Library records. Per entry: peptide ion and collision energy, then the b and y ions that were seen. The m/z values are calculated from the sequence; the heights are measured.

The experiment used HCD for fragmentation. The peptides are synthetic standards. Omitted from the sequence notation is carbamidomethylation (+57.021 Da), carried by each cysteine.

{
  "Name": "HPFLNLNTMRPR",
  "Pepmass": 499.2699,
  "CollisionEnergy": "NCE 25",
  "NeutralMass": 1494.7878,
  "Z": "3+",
  "mz_array": [235.119, 501.269, 557.811, 631.345, 679.872],
  "intensity_array": [14, 2, 12, 36, 100],
  "assignment": ["b2+", "y8++", "y9++", "y10++", "y11++"]
}

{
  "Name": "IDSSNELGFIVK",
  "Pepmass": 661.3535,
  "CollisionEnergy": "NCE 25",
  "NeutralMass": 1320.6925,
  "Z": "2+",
  "mz_array": [147.113, 229.118, 246.181, 316.150, 359.265, 403.182, 460.266, 506.334, 517.225, 547.298, 563.355, 604.812, 646.268, 676.439, 759.352, 805.482, 919.525, 963.442, 1006.557, 1076.526, 1093.589, 1175.594, 1208.616],
  "intensity_array": [16, 60, 18, 11, 15, 4, 3, 7, 3, 13, 43, 4, 11, 42, 5, 23, 34, 5, 29, 7, 100, 4, 60],
  "assignment": ["y1+", "b2+", "y2+", "b3+", "y3+", "b4+", "y8++", "y4+", "b5+", "y10++", "y5+", "y11++", "b6+", "y6+", "b7+", "y7+", "y8+", "b9+", "y9+", "b10+", "y10+", "b11+", "y11+"]
}

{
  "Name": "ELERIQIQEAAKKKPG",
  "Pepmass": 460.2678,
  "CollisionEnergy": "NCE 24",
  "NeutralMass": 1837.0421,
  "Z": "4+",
  "mz_array": [173.092, 243.134, 301.187, 350.229, 357.217, 399.903, 414.751, 429.282, 437.598, 478.780, 489.632, 532.646, 535.322, 557.377, 570.340, 599.351, 628.414, 655.893, 699.451, 828.494],
  "intensity_array": [10, 1, 2, 4, 5, 2, 6, 1, 2, 40, 55, 63, 100, 1, 6, 20, 1, 8, 2, 2],
  "assignment": ["y2+", "b2+", "y3+", "y7++", "y10+++", "y11+++", "y8++", "y4+", "y12+++", "y9++", "y13+++", "y14+++", "y10++", "y5+", "y15+++", "y11++", "y6+", "y12++", "y7+", "y8+"]
}

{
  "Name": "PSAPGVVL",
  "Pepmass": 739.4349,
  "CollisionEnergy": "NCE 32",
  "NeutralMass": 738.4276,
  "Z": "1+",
  "mz_array": [132.102, 185.092, 231.170, 256.129, 353.182, 410.203, 484.313, 509.272, 555.350, 608.340, 642.382],
  "intensity_array": [5, 10, 9, 30, 3, 8, 100, 49, 19, 37, 6],
  "assignment": ["y1+", "b2+", "y2+", "b3+", "b4+", "b5+", "y5+", "b6+", "y6+", "b7+", "y7+"]
}

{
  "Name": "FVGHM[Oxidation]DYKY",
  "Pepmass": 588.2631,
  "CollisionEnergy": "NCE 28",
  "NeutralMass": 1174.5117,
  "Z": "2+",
  "mz_array": [182.081, 247.144, 304.166, 310.176, 436.684, 441.224, 465.195, 473.239, 497.726, 514.729, 588.266, 703.287, 735.302, 866.350, 872.361, 929.382, 994.445, 1028.451],
  "intensity_array": [7, 11, 2, 10, 3, 4, 19, 14, 16, 8, 100, 22, 5, 27, 3, 30, 3, 3],
  "assignment": ["y1+", "b2+", "b3+", "y2+", "y6++", "b4+", "y7++", "y3+", "b8++", "y8++", "y4+", "b6+", "y5+", "b7+", "y6+", "y7+", "b8+", "y8+"]
}

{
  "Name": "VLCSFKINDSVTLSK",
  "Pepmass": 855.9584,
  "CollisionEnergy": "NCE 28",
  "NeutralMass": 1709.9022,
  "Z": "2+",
  "mz_array": [147.113, 213.160, 234.145, 347.229, 373.190, 448.277, 460.222, 582.790, 607.291, 634.377, 669.867, 682.848, 735.386, 749.404, 749.882, 806.424, 848.470, 863.447, 976.531, 1077.540, 1104.626, 1164.572, 1251.694, 1263.640, 1338.726, 1364.688, 1477.772, 1498.757],
  "intensity_array": [14, 17, 52, 25, 23, 32, 3, 8, 8, 28, 10, 11, 12, 8, 100, 31, 25, 44, 50, 18, 35, 3, 16, 12, 20, 8, 9, 10],
  "assignment": ["y1+", "b2+", "y2+", "y3+", "b3+", "y4+", "b4+", "b10++", "b5+", "y6+", "y12++", "b12++", "b6+", "y7+", "y13++", "y14++", "b7+", "y8+", "y9+", "b9+", "y10+", "b10+", "y11+", "b11+", "y12+", "b12+", "b13+", "y13+"]
}

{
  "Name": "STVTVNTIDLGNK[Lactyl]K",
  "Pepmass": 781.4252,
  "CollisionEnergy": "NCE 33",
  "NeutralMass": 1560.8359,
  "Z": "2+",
  "mz_array": [147.113, 189.087, 288.155, 347.229, 389.203, 461.272, 518.293, 631.377, 746.404, 859.488, 960.536, 1074.579, 1173.647, 1274.695],
  "intensity_array": [86, 49, 29, 41, 29, 20, 63, 78, 74, 47, 48, 100, 49, 59],
  "assignment": ["y1+", "b2+", "b3+", "y2+", "b4+", "y3+", "y4+", "y5+", "y6+", "y7+", "y8+", "y9+", "y10+", "y11+"]
}

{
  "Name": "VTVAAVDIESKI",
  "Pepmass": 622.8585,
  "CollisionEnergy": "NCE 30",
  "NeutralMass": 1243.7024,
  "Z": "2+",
  "mz_array": [132.102, 201.123, 260.197, 300.192, 347.229, 371.229, 442.266, 476.271, 522.800, 541.334, 589.356, 704.383, 803.451, 874.488, 945.525, 1044.594, 1145.641],
  "intensity_array": [11, 80, 14, 16, 27, 22, 15, 15, 5, 5, 17, 33, 49, 82, 100, 61, 18],
  "assignment": ["y1+", "b2+", "y2+", "b3+", "y3+", "b4+", "b5+", "y4+", "y10++", "b6+", "y5+", "y6+", "y7+", "y8+", "y9+", "y10+", "y11+"]
}

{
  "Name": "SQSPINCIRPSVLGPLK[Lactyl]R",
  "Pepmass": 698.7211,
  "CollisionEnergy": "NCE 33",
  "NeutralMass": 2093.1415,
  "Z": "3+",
  "mz_array": [175.119, 216.098, 303.130, 585.372, 597.870, 642.393, 654.411, 726.885, 960.522, 1038.631],
  "intensity_array": [59, 100, 26, 9, 20, 11, 8, 25, 11, 25],
  "assignment": ["y1+", "b2+", "b3+", "y4+", "y10++", "y5+", "y11++", "b13++", "b17++", "y9+"]
}